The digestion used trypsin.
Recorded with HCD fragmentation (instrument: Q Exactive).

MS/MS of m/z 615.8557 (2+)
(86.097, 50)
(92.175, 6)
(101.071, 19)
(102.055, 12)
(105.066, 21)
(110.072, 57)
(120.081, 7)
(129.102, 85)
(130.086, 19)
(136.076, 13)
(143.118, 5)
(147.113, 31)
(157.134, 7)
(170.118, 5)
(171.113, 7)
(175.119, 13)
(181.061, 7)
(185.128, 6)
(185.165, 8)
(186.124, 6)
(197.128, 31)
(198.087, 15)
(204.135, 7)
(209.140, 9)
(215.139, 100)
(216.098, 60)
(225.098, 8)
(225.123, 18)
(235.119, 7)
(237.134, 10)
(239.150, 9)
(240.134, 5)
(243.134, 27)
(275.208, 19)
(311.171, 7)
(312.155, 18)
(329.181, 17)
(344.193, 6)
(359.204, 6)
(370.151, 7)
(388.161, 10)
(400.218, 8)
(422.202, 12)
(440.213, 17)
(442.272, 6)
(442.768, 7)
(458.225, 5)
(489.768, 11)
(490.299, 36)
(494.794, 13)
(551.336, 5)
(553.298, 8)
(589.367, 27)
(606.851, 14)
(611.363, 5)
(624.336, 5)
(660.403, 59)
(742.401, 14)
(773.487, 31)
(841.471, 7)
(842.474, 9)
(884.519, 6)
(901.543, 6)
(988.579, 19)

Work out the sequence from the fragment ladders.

Precursor: m/z 615.8557; charge: 2+; neutral mass: 1229.697 Da.

The y-ion series, read from the C-terminus, with a start of 19.018 (water plus a proton):
y1 147.113: +128.095 = K
y2 275.208: +128.095 = K
y4 490.299: +215.091 = possibly N + T, or Q + S
y5 589.367: +99.068 = V
y6 660.403: +71.036 = A
y7 773.487: +113.084 = L/I
y8 901.543: +128.056 = Q
y9 988.579: +87.036 = S
Delta (MH+ - last y): 242.13 = possibly E + L/I, or K + N

Reading the b ions from the N-terminus, with a proton (1.007) as the start:
b2 243.134: +242.127 = possibly E + L/I, or K + N
b4 458.225: +215.091 = possibly N + T, or Q + S

Together the steps give [242.127 Da]SQLAV[215.091 Da]KK, with each open stretch written as its mass. L = Leu or Ile.

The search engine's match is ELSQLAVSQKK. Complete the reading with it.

242.127 = EL (calculated 242.127)
215.091 = SQ (calculated 215.091)
The peptide's calculated mass is 1229.698 Da.

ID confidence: 99%
Annotated peaks: 86.097: imm L/I, 101.071: imm Q, 102.055: a1, 129.102: y1-18, 130.086: y1-17, 143.118: internal-AV-28, 147.113: y1, 157.134: internal-LA-28, 171.113: internal-AV, 185.128: internal-LA, 198.087: internal-SQ-18, 215.139: a2, 216.098: internal-SQ, 225.123: b2-18, 243.134: b2, 275.208: y2, 311.171: internal-LSQ-18, 312.155: b3-18, 329.181: internal-LSQ, 344.193: internal-SQK, 400.218: internal-SQLA, 440.213: b4-18, 442.272: y8-18(2+), 442.768: y8-17(2+), 458.225: b4, 490.299: y4, 494.794: y9(2+), 551.336: y10(2+), 553.298: b5-18, 589.367: y5, 606.851: parent-18(2+), 624.336: b6-18, 660.403: y6, 773.487: y7, 884.519: y8-17, 901.543: y8, 988.579: y9
Further peaks fit a co-eluting peptide: YSHVMHLVSR, charge 2, m/z 614.82; its peaks: 175.119: y1, 388.161: b3, 611.363: y5, 742.401: y6, 841.471: y7